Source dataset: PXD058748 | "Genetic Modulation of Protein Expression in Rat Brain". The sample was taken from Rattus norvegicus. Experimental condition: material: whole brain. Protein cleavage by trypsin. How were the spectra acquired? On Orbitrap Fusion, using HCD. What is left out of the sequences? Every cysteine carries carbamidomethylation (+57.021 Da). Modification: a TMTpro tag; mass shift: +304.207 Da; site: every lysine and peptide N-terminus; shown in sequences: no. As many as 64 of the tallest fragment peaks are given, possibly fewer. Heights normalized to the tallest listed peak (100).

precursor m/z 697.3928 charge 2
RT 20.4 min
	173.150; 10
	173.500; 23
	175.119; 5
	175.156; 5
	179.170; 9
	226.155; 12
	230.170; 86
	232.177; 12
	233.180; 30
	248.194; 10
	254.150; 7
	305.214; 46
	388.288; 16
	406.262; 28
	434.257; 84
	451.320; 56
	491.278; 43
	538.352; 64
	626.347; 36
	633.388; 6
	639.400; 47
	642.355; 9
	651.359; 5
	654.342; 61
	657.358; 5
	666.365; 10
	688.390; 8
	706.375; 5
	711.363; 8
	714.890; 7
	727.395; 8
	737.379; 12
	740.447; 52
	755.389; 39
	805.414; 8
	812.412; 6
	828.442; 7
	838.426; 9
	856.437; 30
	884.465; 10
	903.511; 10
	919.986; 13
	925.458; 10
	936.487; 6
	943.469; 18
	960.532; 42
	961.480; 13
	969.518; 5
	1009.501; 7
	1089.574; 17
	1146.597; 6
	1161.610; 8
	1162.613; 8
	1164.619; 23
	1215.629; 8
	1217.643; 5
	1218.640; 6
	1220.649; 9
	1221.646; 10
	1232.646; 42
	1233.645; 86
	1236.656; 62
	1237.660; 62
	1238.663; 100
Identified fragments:
ion	m/z
b1	434.257
y2	538.352
b3	654.342
y1	451.320
y4	740.447
y3	639.400
whole tag	305.214
b2	491.278
y6	960.532
b4	755.389
a3	626.347
b5	856.437
a1	406.262
b6	943.469
b4-H2O	737.379
b6-H2O	925.458
y5	903.511
b5-H2O	838.426
parent-H2O(2+)	688.390
a4	727.395
a5	828.442
Assignment: EGYTTSK, 0.99
PTMs: only the fixed ones; Elemental formula: C49[13C]14H102N10[15N]4O20; Error: -2.5 ppm; Cleavages seen: 6 of 6; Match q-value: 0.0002; Organism: Rattus norvegicus; Neutral mass: 1392.771 Da; Order not shown by the fragments: none